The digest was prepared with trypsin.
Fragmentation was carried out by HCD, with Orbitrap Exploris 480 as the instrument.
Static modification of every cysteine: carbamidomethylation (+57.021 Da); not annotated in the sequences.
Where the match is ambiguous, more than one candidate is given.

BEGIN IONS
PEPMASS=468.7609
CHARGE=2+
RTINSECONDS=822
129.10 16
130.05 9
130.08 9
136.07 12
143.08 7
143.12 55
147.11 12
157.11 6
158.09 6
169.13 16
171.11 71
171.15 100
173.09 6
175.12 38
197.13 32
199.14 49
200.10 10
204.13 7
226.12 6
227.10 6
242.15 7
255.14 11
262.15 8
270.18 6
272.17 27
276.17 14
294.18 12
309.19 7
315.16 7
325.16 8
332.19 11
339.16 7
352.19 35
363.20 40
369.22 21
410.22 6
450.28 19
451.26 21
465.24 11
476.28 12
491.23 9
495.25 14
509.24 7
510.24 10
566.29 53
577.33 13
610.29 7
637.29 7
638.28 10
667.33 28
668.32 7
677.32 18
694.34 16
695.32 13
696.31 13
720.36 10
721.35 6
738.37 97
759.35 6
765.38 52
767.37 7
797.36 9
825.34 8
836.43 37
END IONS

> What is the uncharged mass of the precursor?
Take the m/z, subtract 1.00728, multiply what remains by 2, and you get 935.507 Da.

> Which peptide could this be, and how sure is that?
{"VVATAYQGK": 0.99}

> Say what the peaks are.
129.10 -> y1-H2O, 130.08 -> y1-NH3, 136.07 -> imm Y, 147.11 -> y1, 171.15 -> a2, 199.14 -> b2, 204.13 -> y2, 270.18 -> b3, 315.16 -> y3-NH3, 332.19 -> y3, 410.22 -> y8-H2O++, 495.25 -> y4, 566.29 -> y5, 667.33 -> y6, 720.36 -> y7-H2O, 721.35 -> y7-NH3, 738.37 -> y7